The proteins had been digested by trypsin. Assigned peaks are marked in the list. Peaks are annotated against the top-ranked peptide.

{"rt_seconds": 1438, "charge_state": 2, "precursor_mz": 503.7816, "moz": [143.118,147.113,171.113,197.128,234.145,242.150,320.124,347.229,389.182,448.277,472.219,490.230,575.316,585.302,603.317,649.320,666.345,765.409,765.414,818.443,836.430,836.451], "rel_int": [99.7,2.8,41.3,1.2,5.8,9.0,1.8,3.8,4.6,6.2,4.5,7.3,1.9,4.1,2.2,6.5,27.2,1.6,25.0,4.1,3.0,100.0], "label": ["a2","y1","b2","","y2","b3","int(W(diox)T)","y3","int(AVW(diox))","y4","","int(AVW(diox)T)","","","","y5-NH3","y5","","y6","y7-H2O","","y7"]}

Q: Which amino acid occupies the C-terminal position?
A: Lysine, i.e. K.

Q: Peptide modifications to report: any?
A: Yes. To report: dioxidation on W5.

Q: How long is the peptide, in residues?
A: Its length is 9 residues.

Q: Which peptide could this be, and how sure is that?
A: AVAVW(diox)TLSK (strong, 90%)

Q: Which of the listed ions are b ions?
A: b2 and b3.

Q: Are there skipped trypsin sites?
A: No.

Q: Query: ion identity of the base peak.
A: mz=836.451; ion=y7; description=the last 7 residues (AVWTLSK), charge 1+

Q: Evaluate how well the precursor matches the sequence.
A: The error is -0.8 ppm, given a calculated m/z of 503.7820.